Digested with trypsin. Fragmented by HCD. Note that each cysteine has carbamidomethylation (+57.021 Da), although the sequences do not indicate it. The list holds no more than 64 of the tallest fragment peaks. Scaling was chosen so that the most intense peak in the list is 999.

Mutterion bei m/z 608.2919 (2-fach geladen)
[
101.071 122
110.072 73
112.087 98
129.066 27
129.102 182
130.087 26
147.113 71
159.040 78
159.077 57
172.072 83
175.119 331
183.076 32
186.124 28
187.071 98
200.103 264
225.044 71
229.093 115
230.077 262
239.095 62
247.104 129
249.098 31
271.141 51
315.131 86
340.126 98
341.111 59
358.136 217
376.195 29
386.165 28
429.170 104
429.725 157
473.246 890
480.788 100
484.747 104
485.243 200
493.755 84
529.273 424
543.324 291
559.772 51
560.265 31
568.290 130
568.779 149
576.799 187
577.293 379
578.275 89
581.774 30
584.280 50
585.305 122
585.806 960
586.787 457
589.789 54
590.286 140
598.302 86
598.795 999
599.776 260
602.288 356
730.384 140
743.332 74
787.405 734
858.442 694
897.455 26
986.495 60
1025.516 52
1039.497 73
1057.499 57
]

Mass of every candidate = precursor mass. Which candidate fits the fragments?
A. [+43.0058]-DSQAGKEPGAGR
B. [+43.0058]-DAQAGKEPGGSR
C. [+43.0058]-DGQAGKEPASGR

[+43.0058]-DAQAGKEPGGSR, candidate B. Matching b and y ions: 3 for A, 16 for B and 3 for C.

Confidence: 99%
Fragment assignments: 101.071 imm Q | 112.087 imm R-NH3 | 129.066 int. AG | 159.040 b1 | 175.119 y1 | 186.124 int. GK | 200.103 int. AQ | 230.077 b2 | 271.141 int. AQA | 340.126 b3-H2O | 341.111 b3-NH3 | 358.136 b3 | 376.195 y4 | 429.170 b4 | 429.725 y9++ | 473.246 y5 | 484.747 y10-H2O++ | 485.243 y10-NH3++ | 493.755 y10++ | 529.273 y11++ | 584.280 y6-H2O | 599.776 prec-NH3++ | 602.288 y6 | 730.384 y7 | 743.332 b7 | 787.405 y8 | 858.442 y9 | 986.495 y10